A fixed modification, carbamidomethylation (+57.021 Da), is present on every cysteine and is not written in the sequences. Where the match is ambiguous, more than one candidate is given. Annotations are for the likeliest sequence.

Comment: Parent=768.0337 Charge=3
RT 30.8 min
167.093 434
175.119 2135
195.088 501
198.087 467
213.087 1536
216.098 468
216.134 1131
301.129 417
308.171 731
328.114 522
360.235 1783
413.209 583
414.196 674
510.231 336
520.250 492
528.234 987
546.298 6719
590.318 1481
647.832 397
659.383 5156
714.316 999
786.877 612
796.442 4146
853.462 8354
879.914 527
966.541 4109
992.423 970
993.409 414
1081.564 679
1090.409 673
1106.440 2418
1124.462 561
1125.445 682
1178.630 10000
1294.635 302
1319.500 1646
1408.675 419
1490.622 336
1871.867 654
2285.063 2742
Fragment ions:
167.093 → int(GH-CO)
175.119 → y1
195.088 → int(GH)
198.087 → b2-H2O
213.087 → int(DP)
216.098 → b2
216.134 → int(SK)
301.129 → int(NW)
308.171 → int(IGH)
328.114 → int(DDP)
360.235 → y3
414.196 → b4-NH3
520.250 → int(PDIGH)
546.298 → y5
659.383 → y6
714.316 → b6-NH3
796.442 → y7
853.462 → y8
966.541 → y9
1081.564 → y10
1124.462 → b9
1178.630 → y11
1408.675 → y13
1871.867 → y16
Best match: QSSKNWYDDPDIGHIGEGKR [0.99]
Chemical formula: C99H148N30O34
Theoretical neutral mass: 2301.0774 Da
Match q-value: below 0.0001
Source protein: Multicopper oxidase (SMACR_03042, A0A8S8ZTW7)
Position in protein: 617-636
Neutral mass: 2301.079 Da
Order not fixed by the main ion series: Q1-S2, S3-K4, N5-Y7, G16-E17, G18-K19

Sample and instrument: The sample was taken from Sordaria macrospora. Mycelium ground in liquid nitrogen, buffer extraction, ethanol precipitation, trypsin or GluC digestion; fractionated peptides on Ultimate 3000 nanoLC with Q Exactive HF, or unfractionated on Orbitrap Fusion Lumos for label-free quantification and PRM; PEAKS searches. Experimental condition: strain: R19027 (wild type); genotype: wild type; genome: PRJNA391581; material: mycelium; time: 7 days; medium: BMM liquid medium; method: trypsin digestion, pH 8. The digestion used trypsin.